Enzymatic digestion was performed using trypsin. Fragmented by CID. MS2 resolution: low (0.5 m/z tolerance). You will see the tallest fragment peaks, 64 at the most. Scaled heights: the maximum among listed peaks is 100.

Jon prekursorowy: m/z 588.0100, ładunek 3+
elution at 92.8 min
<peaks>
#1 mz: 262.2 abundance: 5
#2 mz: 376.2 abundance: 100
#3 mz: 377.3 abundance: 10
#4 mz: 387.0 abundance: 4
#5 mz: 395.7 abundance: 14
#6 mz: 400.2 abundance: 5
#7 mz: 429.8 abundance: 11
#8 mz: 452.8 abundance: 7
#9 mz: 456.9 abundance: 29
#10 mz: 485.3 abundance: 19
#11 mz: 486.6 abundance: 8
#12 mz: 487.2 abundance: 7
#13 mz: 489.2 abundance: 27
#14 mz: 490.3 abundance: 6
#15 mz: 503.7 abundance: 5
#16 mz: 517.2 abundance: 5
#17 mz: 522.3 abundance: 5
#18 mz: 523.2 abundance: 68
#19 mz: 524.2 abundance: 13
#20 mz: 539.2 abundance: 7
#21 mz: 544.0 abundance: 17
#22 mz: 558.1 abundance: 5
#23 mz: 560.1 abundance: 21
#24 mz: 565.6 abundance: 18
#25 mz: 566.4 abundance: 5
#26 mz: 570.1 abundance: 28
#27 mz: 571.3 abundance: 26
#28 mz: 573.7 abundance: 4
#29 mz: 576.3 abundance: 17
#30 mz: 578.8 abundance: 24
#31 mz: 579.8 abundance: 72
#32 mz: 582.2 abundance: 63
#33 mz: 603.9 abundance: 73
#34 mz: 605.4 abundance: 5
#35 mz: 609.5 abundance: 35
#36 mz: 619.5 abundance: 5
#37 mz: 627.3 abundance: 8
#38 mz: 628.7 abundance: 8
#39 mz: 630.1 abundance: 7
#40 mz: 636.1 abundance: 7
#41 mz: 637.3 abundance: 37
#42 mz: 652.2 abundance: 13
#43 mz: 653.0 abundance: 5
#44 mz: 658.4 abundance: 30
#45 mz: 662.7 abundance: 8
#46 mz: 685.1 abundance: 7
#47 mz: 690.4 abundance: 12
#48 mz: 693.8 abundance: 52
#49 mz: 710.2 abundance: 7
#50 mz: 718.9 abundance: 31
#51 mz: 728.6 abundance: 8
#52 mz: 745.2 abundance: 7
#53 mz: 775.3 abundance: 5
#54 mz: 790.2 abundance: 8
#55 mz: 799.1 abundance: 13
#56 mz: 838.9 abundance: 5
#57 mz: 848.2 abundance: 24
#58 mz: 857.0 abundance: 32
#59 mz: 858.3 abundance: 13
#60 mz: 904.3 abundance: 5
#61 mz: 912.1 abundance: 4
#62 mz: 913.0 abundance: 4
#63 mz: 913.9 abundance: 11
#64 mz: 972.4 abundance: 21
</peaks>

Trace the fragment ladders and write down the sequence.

Neutral precursor mass: 1761.008 Da, from m/z 588.0100 at charge 3+.

The y series is read from the C-terminus and starts from water plus a proton (19.018):
y1 376.2: +357.2 = K(+229.16)
y2 489.2: +113.0 = L/I
y3 603.9: +114.7 = D
y4 790.2: +186.3 = W
y5 904.3: +114.1 = N
Difference between MH+ and the last y ion: 857.7 = a gap (residues unknown)

b series, read from the N-terminus, beginning at a proton (1.007):
b? 517.2: +516.2 = a gap consistent with M + R, or T + W, after taking off the terminal +229.16
b? 630.1: +112.9 = L/I
b? 745.2: +115.1 = D
b? 858.3: +113.1 = L/I
b? 972.4: +114.1 = N

So far the sequence reads [516.2 Da]LDLNWDLK(tmt), with masses in place of the unread parts. Leu and Ile weigh the same, so both are written L.

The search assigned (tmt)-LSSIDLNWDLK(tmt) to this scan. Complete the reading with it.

(tmt)-LSS weighs 516.311, for the gap of 516.2.
Calculated mass 1761.008 Da; observed 1761.008 Da.

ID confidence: 99%
Ions assigned:
y1	376.2
y2	489.2
y3	603.9
y4	790.2
y4++	395.7
y5	904.3
y5++	452.8
y10++	710.2
b3	517.2
b4	630.1
b5	745.2
b6	858.3
b6++	429.8
b7	972.4
b8++	579.8
b9++	637.3
b10++	693.8
precursor-H2O+++	582.2
y1 isotope	377.3
y2 isotope	490.3